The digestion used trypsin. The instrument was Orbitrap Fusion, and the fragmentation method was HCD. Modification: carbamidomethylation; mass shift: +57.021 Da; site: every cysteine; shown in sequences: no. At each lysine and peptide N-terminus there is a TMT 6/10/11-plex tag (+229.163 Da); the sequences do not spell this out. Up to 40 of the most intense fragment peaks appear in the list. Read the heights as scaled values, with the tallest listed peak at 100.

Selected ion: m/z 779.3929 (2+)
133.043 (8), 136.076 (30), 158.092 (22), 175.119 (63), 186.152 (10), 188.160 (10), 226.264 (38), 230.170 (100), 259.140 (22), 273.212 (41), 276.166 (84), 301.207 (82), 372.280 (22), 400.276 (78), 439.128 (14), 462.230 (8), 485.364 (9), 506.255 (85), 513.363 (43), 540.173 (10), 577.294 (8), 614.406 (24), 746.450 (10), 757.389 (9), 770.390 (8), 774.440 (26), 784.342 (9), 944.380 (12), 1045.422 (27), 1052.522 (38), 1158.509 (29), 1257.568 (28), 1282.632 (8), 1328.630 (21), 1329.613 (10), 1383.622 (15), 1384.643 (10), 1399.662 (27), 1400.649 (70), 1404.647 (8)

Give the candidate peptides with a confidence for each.
AVITCYDTETR [secure]

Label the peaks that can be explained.
tag ion 230.17
y4 506.26
y2 276.17
b1 301.21
b2 400.28
y1 175.12
b3 513.36
a1 273.21
b7 1052.52
imm Y 136.08
y9 1158.51
y10 1257.57
y8 1045.42
b5 774.44
b4 614.41
a2 372.28
y2-NH3 259.14
y1-NH3 158.09
int CYD 439.13
y7 944.38
int TCYD 540.17
y6 784.34
a3 485.36
imm C(cam) 133.04
b9 1282.63
p-H2O 2+ 770.39

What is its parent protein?
Kelch-like protein 11 (KLHL11, Q9NVR0), residues 522 to 532.

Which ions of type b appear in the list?
b1, b2, b3, b4, b5, b7 and b9.

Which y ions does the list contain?
y1, y2, y4, y6, y7, y8, y9 and y10.